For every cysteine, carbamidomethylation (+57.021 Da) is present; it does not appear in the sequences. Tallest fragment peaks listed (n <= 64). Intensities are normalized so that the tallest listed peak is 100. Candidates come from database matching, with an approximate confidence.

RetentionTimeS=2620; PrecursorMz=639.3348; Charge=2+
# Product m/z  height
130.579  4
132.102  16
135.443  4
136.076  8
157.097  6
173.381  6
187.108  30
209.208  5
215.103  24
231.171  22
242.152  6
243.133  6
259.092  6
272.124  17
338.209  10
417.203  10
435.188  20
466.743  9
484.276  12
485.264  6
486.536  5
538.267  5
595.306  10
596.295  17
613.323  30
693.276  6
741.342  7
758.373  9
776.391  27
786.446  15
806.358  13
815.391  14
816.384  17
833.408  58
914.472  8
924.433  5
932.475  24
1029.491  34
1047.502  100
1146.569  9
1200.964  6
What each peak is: 132.10 is y1; 231.17 is y2; 242.15 is b2; 484.28 is b4; 613.32 is b5; 776.39 is b6; 833.41 is b7; 932.48 is b8; 1047.50 is b9; 1146.57 is b10; 338.21 is b3-NH3; 595.31 is b5-H2O; 596.30 is b5-NH3; 758.37 is b6-H2O; 815.39 is b7-H2O; 816.38 is b7-NH3; 914.47 is b8-H2O; 1029.49 is b9-H2O; 157.10 is internal GV; 187.11 is internal VD-CO; 215.10 is internal VD; 243.13 is internal LE; 259.09 is internal EE; 272.12 is internal GVD; 435.19 is internal YGVD; 485.26 is internal LLEE; 136.08 is immonium Y
Candidate sequences:
* QLLEEYGVDVL | 99%
Molecular formula: C58H92N12O20; Intensity explained: 85%; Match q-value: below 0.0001; Neutral mass: 1276.655 Da; Residues the ladder does not order: Q1-L2, L3-E4

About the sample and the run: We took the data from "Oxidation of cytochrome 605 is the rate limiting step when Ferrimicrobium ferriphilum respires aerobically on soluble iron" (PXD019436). Taxon: Ferrimicrobium acidiphilum DSM 19497. Experimental condition: strain: DSM 19497; material: cells. enzyme=trypsin. Precursors were fragmented using HCD; instrument: Orbitrap Fusion.